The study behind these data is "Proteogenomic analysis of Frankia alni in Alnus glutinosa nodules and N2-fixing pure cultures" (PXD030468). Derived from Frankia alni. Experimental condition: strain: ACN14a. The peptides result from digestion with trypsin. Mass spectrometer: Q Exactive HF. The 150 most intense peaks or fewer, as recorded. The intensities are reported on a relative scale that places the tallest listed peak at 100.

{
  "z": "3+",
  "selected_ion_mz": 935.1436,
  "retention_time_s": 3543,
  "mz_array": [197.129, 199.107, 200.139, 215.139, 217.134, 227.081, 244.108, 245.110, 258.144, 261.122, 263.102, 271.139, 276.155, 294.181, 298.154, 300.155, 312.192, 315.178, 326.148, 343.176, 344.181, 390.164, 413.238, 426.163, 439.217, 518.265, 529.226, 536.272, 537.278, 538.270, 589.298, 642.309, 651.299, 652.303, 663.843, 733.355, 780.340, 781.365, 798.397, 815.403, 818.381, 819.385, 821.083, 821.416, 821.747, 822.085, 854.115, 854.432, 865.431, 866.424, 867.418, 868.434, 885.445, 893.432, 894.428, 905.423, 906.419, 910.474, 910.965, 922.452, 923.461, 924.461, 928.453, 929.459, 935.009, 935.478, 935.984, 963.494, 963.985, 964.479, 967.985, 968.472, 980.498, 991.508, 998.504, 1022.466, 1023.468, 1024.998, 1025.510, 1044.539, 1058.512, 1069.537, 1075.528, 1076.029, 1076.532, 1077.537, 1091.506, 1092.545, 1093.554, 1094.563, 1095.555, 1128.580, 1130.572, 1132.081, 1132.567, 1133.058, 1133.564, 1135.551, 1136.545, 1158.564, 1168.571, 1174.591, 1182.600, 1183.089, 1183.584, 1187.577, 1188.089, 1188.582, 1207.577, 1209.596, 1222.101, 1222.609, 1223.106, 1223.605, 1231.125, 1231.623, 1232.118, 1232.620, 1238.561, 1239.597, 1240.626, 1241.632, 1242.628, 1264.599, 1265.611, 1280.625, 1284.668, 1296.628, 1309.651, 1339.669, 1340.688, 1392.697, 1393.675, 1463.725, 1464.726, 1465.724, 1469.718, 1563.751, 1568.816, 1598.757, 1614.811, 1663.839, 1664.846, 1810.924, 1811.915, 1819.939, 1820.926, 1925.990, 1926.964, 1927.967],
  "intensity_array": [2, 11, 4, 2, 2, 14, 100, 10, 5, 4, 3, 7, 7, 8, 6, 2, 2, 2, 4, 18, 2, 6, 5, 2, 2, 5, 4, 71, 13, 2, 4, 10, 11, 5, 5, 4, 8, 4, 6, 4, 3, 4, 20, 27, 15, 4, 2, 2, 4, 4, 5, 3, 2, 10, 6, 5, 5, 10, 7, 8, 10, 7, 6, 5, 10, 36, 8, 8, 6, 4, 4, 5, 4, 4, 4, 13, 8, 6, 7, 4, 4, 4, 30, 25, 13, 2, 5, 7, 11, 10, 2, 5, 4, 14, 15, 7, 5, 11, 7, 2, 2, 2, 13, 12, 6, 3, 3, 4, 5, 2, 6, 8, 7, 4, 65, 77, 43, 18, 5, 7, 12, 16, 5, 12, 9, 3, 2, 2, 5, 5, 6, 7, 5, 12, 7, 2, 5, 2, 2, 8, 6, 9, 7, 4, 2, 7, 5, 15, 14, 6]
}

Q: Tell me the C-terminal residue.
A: Residue: lysine (K).

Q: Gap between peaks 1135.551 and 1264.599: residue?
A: Gap: 129.048 | Match: glutamate (E) | Residue mass: 129.043

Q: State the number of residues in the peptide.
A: The peptide has 25 residues.

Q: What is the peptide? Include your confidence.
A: WGVPTITNDGVSIAKEIELEDPYEK [0.99]

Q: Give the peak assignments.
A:
mz,ion
244.108,b(2)
1231.623,y(22)²⁺ 13C
536.272,y(4)
1231.125,y(22)²⁺
1232.118,y(22)²⁺ 13C2
1075.528,y(19)²⁺
821.416,y(22)³⁺ 13C
1076.029,y(19)²⁺ 13C
821.083,y(22)³⁺
1232.620,y(22)²⁺ 13C3
343.176,b(3)
821.747,y(22)³⁺ 13C2
1132.081,y(20)²⁺
1022.466,y(8)
537.278,y(4) 13C
1076.532,y(19)²⁺ 13C2
1182.600,y(21)²⁺
1264.599,y(10)
1463.725,y(12)
651.299,y(5)
199.107,int(PT)
1135.551,y(9)
245.110,b(2) 13C
910.474,y(16)²⁺
893.432,y(7)
642.309,int(PTITND)
1663.839,y(14)
1265.611,y(10) 13C
1222.609,y(22)-H2O²⁺ 13C
1023.468,y(8) 13C
780.340,y(6)
294.181,int(PTI-H2O)
1664.846,y(14) 13C
1464.726,y(12) 13C
1392.697,y(11)
1819.939,y(16)
1136.545,y(9) 13C
276.155,y(2)
1223.106,y(22)-H2O²⁺ 13C2
1024.998,y(18)²⁺
1222.101,y(22)-H2O²⁺
1340.688,b(13)
390.164,int(PYE)
894.428,y(7) 13C
518.265,y(4)-H2O
258.144,y(2)-H2O
413.238,int(PTIT)
652.303,y(5) 13C
822.085,y(22)³⁺ 13C3
1223.605,y(22)-H2O²⁺ 13C3
326.148,y(5)²⁺
200.139,int(AK)
967.985,y(17)²⁺
261.122,int(PY)
439.217,y(3)
344.181,b(3) 13C
1465.724,y(12) 13C2
215.139,int(TI)
197.129,int(VP)
1209.596,b(12)-H2O
1174.591,b(22)-NH3²⁺
315.178,a(3)
312.192,int(PTI)